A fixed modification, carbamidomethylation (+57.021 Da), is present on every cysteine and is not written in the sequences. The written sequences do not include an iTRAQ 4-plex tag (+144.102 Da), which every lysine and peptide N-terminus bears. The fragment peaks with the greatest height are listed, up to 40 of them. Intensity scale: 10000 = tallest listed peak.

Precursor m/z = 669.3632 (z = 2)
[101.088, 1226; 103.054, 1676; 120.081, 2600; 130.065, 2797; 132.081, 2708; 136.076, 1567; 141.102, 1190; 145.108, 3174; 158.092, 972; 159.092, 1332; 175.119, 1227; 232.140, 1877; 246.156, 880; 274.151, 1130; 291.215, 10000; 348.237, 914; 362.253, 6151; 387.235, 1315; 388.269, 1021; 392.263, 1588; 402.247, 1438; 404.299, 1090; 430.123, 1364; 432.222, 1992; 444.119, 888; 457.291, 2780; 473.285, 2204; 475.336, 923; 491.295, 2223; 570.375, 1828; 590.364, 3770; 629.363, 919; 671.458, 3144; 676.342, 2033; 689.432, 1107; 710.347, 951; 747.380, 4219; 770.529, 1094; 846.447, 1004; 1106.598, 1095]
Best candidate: SPAYTLVWTR (0.60)
Interpreted peaks: 136.076 is Y immonium | 145.108 is intact tag | 158.092 is y1-NH3 | 159.092 is W immonium | 175.119 is y1 | 232.140 is b1 | 1106.598 is y9

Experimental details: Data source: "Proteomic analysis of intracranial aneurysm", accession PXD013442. The sample was obtained from Homo sapiens. Sample details: material: brain vessel tissue; groups in itraq mix: control and three intracranial aneurysm subgroups (pooled). Enzymatic digestion was performed using trypsin. The measurements used LTQ Orbitrap as the mass spectrometer and HCD for fragmentation.